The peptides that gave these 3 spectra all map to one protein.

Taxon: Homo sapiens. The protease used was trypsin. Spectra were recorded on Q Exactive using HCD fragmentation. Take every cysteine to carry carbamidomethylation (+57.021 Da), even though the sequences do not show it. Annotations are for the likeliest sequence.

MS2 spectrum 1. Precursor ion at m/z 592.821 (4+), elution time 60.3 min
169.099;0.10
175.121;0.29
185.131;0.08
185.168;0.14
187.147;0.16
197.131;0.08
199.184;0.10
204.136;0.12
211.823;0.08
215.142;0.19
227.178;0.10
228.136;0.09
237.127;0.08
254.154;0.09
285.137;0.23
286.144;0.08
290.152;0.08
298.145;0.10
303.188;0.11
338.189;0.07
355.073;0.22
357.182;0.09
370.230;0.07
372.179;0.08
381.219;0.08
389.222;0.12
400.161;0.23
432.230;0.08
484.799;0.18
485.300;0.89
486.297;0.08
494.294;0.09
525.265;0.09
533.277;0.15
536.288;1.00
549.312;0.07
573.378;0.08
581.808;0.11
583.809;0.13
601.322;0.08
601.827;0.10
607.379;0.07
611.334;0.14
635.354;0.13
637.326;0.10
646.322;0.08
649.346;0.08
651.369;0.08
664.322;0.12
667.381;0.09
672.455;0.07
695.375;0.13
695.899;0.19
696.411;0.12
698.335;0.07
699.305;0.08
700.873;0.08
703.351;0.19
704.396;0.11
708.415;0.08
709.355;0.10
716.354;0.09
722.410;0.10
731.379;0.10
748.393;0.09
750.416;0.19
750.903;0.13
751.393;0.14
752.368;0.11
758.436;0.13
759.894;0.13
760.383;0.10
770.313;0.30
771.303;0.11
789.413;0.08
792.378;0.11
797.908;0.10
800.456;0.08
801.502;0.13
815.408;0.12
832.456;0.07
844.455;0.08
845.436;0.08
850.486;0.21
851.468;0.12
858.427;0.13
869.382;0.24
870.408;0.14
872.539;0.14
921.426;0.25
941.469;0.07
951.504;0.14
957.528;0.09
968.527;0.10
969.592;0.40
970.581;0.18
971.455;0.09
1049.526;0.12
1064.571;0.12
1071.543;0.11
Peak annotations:
175.121 y1
303.188 y2
432.230 y3
533.277 y4
664.322 y5
792.378 y6
921.426 y7
1049.526 y8
525.265 y8++
581.808 y9++
646.322 y10++
703.351 y11++
759.894 y12++
850.486 b8
637.326 y10-H2O++
750.903 y12-H2O++
751.393 y12-NH3++
815.408 y13-NH3++
651.369 b12-H2O++
844.455 b15-NH3++
185.168 a2
Match: LVSHLTAQLNELKEQMTEQR [99%]

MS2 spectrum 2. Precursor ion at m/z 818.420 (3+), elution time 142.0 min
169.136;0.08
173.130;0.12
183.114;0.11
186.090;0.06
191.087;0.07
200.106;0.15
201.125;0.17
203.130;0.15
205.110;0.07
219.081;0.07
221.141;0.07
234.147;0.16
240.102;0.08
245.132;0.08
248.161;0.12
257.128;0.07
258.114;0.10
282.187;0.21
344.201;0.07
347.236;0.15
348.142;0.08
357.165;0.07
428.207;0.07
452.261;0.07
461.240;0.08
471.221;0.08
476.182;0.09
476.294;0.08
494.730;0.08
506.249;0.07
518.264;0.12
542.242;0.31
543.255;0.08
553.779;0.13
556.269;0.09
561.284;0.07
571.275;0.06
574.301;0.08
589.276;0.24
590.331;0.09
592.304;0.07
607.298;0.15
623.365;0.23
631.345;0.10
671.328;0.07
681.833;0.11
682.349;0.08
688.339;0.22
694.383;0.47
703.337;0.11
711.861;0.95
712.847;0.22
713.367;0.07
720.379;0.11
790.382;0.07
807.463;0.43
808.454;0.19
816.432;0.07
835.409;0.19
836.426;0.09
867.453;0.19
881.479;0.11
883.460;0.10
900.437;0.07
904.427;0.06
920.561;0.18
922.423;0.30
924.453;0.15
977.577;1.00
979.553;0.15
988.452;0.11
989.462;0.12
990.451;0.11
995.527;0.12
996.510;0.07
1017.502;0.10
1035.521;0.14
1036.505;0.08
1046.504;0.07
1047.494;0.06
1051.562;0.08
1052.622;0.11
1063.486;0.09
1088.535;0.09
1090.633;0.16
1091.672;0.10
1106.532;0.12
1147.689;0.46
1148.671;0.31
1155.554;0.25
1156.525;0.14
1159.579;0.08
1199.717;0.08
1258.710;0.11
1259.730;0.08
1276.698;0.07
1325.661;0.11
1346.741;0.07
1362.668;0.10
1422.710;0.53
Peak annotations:
248.161 y2
506.249 y4
607.298 y5
720.379 y6
867.453 y7
995.527 y8
1155.554 y9
1325.661 y11
1422.710 y12
711.861 y12++
883.460 y15++
219.081 b2
476.182 b4
589.276 b5
688.339 b6
835.409 b7
703.337 y6-NH3
924.453 y16-NH3++
191.087 a2
344.201 int(VFP)
Match: SMEQIVFPVPGICQFLTEETK [99%]

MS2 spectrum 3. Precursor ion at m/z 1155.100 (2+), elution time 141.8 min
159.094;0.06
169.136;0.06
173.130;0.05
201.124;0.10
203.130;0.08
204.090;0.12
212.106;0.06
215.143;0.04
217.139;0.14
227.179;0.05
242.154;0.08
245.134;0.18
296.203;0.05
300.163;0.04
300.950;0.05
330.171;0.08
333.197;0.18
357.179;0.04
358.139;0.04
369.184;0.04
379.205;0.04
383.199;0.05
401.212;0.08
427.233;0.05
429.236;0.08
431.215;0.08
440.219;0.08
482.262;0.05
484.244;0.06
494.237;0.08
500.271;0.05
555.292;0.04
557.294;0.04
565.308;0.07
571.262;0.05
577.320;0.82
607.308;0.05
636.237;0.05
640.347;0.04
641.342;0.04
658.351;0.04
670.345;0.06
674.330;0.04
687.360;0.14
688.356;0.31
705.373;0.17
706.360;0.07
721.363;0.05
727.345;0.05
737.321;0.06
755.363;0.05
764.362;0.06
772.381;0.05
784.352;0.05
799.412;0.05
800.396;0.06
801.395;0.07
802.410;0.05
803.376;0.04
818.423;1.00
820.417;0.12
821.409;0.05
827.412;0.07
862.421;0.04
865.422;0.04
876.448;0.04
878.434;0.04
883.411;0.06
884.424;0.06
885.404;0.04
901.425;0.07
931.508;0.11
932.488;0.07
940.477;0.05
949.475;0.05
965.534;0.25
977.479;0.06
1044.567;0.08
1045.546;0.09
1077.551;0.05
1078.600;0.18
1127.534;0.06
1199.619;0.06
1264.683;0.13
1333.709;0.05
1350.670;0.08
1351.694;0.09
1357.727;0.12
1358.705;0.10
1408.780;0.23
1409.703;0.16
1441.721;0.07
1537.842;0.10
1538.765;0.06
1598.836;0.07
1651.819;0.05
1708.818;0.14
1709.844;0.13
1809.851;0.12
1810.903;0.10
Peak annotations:
333.197 y2
577.320 y4
705.373 y5
965.534 y7
1078.600 y8
1264.683 y9
1351.694 y10
1651.819 y13
1708.818 y14
201.124 b2
429.236 b4
500.271 b5
658.351 b7
772.381 b8
901.425 b9
688.356 y5-NH3
1333.709 y10-H2O
482.262 b5-H2O
755.363 b8-NH3
883.411 b9-H2O
173.130 a2
159.094 imm(W)
Match: VTLDATGNEGSWLFIQPFWK [99%]

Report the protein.
Inositol 1,4,5-trisphosphate-gated calcium channel ITPR3 (ITPR3, Q14573).